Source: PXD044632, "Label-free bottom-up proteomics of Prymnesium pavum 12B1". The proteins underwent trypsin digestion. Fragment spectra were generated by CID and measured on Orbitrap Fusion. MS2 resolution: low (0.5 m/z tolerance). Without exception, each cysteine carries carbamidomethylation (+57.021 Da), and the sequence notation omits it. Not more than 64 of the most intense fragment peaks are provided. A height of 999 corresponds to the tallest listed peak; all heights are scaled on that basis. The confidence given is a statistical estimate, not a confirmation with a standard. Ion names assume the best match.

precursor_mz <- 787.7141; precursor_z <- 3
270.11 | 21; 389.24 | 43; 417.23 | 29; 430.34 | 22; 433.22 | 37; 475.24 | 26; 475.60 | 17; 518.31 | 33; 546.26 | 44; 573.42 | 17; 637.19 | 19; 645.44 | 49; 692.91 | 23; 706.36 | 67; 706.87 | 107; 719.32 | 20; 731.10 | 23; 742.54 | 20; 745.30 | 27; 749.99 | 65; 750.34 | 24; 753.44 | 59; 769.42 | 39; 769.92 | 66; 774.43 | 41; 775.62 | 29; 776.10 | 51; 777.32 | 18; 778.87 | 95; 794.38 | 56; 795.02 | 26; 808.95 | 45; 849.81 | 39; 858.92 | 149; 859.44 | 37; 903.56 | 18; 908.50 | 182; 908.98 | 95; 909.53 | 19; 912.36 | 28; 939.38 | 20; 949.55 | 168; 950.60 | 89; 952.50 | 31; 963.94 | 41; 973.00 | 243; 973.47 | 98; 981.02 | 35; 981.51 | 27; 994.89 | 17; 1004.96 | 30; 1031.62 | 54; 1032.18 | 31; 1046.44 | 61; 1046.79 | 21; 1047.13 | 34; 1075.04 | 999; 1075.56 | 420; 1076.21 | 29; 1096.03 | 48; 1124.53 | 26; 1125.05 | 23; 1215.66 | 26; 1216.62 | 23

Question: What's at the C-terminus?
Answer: K = lysine.

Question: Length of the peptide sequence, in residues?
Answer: 20 residues in total.

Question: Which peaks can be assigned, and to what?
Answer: b3 = 270.11, b4 = 417.23, y3 = 430.34, b5 = 546.26, b7 = 774.43, y13²⁺ = 794.38, y14²⁺ or b15²⁺ = 858.92, y15²⁺ = 908.50, y16²⁺ = 973.00, y17²⁺ = 1046.79, y18²⁺ = 1075.04, y19²⁺ = 1124.53

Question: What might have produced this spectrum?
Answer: IVGFEVEPSSIEHEYSQPWK 99%

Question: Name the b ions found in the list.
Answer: b3, b4, b5 and b7.

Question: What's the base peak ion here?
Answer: That peak, m/z 1075.04, is y18²⁺: the last 18 residues (GFEVEPSSIEHEYSQPWK), charge 2+.

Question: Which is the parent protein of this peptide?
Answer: Transmembrane 9 superfamily member (AB1Y20_002246, A0AB34JB75), residues 204 to 223.

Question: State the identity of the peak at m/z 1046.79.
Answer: What appears at m/z 1046.79 is y17²⁺, namely the last 17 residues (FEVEPSSIEHEYSQPWK), charge 2+.